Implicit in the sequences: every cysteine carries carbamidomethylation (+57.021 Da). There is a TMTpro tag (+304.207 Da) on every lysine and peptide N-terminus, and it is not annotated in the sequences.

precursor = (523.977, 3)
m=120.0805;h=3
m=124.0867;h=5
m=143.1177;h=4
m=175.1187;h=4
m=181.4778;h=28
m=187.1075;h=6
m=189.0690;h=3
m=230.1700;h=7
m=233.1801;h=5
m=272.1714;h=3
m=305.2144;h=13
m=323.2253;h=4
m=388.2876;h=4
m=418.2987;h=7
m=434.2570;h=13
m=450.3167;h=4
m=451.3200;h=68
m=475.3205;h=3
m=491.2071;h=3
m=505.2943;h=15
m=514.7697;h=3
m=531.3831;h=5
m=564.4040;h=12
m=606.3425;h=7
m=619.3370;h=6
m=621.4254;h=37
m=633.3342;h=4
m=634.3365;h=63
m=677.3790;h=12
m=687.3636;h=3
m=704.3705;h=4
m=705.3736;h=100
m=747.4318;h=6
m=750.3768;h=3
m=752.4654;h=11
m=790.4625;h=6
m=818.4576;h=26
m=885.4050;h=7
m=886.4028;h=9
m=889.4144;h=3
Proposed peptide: EAEAIMGLK
Est. probability: 0.99
Next best: nothing close
Modifications: only the fixed ones
Calculated mass: 1568.9093 Da
Backbone bonds with an ion: 8 of 8
Precursor neutral mass: 1568.909 Da
Peak assignments:
* 451.3200 = y1 +K
* 564.4040 = y2 +L
* 621.4254 = y3 +G
* 752.4654 = y4 +M
* 434.2570 = b1 +E
* 505.2943 = b2 +A
* 634.3365 = b3 +E
* 705.3736 = b4 +A
* 818.4576 = b5 +I
* 687.3636 = b4-H2O
* 606.3425 = a3
* 677.3790 = a4
* 790.4625 = a5
* 189.0690 = internal MG
* 305.2144 = intact tag

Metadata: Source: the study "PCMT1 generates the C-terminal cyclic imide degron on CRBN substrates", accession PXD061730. Organisms in this study: Homo sapiens and Mus musculus. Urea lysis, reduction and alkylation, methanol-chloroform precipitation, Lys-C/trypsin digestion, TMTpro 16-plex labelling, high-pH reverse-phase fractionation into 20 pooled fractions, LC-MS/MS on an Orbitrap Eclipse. Conditions of this sample: run type: fraction series; material: hippocampus; tmt channels: wild type and Crbn knockout mice (4 each); fraction: 7. Proteins were cut into peptides with trypsin. Instrument = Orbitrap Eclipse; fragmentation = HCD.